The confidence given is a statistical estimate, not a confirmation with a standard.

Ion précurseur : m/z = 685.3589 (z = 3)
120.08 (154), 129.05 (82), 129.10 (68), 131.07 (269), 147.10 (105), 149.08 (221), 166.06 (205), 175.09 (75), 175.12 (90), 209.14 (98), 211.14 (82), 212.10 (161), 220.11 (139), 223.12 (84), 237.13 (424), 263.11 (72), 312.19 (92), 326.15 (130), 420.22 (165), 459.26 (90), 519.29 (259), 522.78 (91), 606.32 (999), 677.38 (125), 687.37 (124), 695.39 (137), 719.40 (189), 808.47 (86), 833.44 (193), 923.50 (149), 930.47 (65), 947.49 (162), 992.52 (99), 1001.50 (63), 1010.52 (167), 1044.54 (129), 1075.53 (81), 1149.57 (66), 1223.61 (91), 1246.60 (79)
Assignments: 606.32 y6 | 237.13 b2 | 519.29 y5 | 833.44 y8 | 719.40 y7 | 1010.52 b9 | 420.22 y4 | 947.49 y9 | 212.10 internal PN | 120.08 imm F | 923.50 b8 | 695.39 b6 | 326.15 internal PNN | 1044.54 y10 | 677.38 b6-H2O | 687.37 internal PLTFID | 992.52 b9-H2O | 209.14 a2 | 312.19 internal PLT | 522.78 y10++ | 459.26 internal PLTF | 175.12 y1 | 808.47 b7 | 211.14 internal PL | 1246.60 y12 | 930.47 y9-NH3
Proposed sequence: VHPLTFIDSPNNLSVSSAR
Reliability: 0.99
Species: Marchantia polymorpha

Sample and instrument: In terms of species, the sample is from Marchantia polymorpha. Proteins were subjected to digestion with trypsin. Fragmentation by HCD; spectra measured on Orbitrap Exploris 480.